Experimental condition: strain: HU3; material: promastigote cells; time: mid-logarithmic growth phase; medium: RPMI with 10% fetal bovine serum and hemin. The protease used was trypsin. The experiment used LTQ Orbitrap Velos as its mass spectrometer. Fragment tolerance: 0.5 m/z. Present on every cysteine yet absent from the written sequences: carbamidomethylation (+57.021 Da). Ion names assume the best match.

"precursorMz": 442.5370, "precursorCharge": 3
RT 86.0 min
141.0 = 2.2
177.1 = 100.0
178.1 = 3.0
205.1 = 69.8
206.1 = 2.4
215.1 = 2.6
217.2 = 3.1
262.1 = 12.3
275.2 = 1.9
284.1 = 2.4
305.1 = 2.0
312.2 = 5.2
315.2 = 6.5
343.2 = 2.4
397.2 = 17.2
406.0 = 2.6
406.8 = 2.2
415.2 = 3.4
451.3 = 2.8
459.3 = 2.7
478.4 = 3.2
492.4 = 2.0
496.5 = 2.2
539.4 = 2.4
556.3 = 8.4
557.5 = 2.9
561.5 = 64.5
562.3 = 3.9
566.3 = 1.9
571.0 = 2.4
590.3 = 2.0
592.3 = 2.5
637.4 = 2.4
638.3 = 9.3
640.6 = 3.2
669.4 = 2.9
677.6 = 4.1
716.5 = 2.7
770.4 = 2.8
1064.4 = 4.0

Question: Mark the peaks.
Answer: 177.1 a2; 205.1 b2; 262.1 b3; 312.2 y2; 397.2 a4; 451.3 y7++; 459.3 y3; 556.3 y4; 561.5 y9++; 592.3 b6-H2O; 716.5 y5; 770.4 b7; 1064.4 y8

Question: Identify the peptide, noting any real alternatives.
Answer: GFGYANCPFHR - 0.99

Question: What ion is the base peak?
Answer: m/z 177.1 is identified as a2, representing the first 2 residues (GF), charge 1+, minus CO.

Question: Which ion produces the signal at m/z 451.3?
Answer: m/z 451.3 is due to y7++, that is, the last 7 residues (ANCPFHR), charge 2+.

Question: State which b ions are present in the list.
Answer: b2, b3 and b7.